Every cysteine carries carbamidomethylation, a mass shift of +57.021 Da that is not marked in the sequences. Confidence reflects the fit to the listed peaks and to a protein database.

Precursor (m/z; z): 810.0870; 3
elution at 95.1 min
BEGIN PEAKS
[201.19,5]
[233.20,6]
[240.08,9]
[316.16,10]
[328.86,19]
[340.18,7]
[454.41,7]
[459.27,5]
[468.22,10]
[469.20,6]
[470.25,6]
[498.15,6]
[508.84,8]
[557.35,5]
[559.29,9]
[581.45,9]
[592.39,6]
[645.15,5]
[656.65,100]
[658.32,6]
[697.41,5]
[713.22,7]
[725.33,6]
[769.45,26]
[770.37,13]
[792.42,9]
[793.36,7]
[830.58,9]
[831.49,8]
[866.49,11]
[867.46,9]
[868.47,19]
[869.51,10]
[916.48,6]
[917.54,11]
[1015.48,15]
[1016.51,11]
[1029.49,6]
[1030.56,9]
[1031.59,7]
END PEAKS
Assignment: PLEQLMGVFPAASGNFLPPTWR
Confidence: good
Elemental formula: C114H170N28O29S | Calculated monoisotopic mass: 2427.2409 Da | Precursor error: -0.7 ppm | Intensity explained: 61% | Cleavages seen: 10 of 21 | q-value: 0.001 | Source protein: 5'-3' exoribonuclease 2 (Xrn2, Q9DBR1) | Residues: 594-615 | Taxon: Mus musculus
Annotation:
- 656.65: b19^3 or y5
- 769.45: y6 or b7
- 328.86: y5^2
- 868.47: b8
- 1015.48: b9
- 1016.51: b9 13C
- 869.51: b8 13C
- 468.22: b4
- 581.45: b5
- 559.29: y4
- 830.58: y15^2 or b16^2
- 1030.56: y8
- 340.18: b3
- 1031.59: y8 13C
- 592.39: b11^2
- 916.48: y7

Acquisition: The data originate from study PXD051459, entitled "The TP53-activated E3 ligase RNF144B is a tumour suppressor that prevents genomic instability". The analysed material came from Mus musculus. Recorded for this sample: material: oncogene-expressing (E1A, HRas G12V) mouse embryonic fibroblasts; genotype: control shRNA (Renilla); medium: DMEM with 10% FBS. Enzymatic digestion was performed using trypsin. Tandem mass spectra were obtained on Orbitrap Eclipse by means of HCD fragmentation. Fragment masses are of low resolution, good to about 0.5 m/z.